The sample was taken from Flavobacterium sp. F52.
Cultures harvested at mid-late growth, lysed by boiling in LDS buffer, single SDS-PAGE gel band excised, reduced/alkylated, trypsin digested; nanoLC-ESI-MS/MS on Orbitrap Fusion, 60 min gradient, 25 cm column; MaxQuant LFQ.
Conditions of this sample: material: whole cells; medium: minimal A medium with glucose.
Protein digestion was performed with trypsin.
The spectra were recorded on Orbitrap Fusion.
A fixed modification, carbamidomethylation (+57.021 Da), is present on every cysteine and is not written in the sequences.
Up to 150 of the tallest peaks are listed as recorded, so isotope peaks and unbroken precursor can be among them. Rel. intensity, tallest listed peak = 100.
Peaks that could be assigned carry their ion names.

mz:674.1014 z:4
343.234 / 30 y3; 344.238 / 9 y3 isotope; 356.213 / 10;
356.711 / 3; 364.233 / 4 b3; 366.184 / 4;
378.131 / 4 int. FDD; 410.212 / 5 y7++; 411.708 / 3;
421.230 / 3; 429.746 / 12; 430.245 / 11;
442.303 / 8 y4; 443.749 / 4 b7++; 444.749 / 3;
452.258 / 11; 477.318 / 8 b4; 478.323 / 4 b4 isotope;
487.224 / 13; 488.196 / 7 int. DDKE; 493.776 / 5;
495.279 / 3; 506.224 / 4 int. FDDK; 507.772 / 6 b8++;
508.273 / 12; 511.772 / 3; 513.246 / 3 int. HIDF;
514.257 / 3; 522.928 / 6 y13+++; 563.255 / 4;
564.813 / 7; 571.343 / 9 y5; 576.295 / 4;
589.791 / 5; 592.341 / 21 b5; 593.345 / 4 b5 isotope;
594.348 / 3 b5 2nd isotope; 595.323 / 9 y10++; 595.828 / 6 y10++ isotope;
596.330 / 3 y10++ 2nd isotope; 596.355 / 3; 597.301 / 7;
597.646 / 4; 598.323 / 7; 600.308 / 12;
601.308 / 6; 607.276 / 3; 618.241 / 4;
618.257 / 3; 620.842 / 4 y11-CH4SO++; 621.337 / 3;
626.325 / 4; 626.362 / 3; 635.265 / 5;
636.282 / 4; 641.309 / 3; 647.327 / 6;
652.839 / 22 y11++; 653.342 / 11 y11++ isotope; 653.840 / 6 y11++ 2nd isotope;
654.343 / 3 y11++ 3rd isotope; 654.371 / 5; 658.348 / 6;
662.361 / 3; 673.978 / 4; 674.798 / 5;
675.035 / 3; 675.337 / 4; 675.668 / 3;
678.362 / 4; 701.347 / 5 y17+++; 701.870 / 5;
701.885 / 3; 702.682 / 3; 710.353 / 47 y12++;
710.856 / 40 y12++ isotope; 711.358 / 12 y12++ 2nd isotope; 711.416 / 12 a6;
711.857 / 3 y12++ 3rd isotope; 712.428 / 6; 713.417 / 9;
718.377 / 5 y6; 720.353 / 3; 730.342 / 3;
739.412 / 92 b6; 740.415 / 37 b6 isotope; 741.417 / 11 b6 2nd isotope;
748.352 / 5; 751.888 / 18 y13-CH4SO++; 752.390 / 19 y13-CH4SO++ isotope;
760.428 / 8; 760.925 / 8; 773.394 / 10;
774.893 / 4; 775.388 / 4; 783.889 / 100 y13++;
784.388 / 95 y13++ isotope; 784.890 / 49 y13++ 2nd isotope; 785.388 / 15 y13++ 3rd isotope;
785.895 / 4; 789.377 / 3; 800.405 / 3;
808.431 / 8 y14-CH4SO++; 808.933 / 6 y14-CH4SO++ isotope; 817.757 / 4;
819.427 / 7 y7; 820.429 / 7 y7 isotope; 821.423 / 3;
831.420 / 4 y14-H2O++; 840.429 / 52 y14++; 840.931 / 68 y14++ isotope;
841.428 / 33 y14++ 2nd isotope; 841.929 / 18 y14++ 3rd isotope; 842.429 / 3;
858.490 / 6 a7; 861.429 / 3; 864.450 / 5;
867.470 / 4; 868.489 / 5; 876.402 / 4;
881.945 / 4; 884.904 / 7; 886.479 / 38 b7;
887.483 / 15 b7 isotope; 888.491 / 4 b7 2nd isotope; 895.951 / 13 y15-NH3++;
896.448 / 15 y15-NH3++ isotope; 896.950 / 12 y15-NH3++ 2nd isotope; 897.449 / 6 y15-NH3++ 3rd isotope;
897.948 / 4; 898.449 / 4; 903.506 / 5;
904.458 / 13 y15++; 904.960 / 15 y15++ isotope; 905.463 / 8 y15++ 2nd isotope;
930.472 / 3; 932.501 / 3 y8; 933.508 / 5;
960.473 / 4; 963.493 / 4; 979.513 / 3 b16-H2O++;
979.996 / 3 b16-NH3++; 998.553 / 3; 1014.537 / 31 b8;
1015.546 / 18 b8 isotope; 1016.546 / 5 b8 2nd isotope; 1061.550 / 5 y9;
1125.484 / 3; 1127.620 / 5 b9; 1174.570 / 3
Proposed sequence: ILHIDFFQLFDDKEITM(ox)EVPVK 99%
Mods: oxidation on M17 | Chemical formula: C126H193N27O36S | Calculated mass: 2692.3822 Da | Explained intensity: 75% | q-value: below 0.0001 | Source protein: Large ribosomal subunit protein bL25 (rplY, A0A444W231) | Location: 86-107 | Measured neutral mass: 2692.376 Da